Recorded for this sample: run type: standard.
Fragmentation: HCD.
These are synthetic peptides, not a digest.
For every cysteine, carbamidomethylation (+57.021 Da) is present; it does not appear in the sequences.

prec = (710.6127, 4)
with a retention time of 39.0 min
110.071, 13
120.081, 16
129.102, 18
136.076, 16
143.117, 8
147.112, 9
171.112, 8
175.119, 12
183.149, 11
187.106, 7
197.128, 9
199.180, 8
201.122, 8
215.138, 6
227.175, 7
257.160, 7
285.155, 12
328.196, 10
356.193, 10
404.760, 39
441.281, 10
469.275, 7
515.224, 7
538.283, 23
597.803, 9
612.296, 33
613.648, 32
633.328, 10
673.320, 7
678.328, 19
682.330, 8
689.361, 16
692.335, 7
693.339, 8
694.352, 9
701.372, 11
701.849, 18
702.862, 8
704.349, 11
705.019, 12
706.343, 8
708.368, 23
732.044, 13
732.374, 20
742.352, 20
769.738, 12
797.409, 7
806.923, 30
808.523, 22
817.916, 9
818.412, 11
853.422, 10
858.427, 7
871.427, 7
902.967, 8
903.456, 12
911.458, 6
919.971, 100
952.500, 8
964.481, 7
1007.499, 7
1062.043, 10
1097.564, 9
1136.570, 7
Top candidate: MSQSVLAGGGIPEPHLGCPGTYRSIVR
Confidence: 90%
Other candidates: none in contention
Precursor error: -1.8 ppm
Share of listed intensity explained: 46%
Residues whose order the peaks leave open: M1-V5, G9-I11, P12-E13, P14-L16, G17-V26
Fragment matches: imm. H 110.071 | imm. Y 136.076 | internal-GI-CO 143.117 | internal-GI 171.112 | y1 175.119 | internal-SV 187.106 | internal-SI 201.122 | y2-NH3 257.160 | internal-GGGI 285.155 | b5-H2O 515.224 | y14+++ 538.283 | y16+++ 613.648 | y11++ 633.328 | y19+++ 689.361 | y20+++ 708.368 | y21+++ 732.044 | y21+++ iso1 732.374 | y22+++ 769.738 | y14++ 806.923 | y16-NH3++ 911.458 | y16++ 919.971 | y20++ 1062.043 | y21++ 1097.564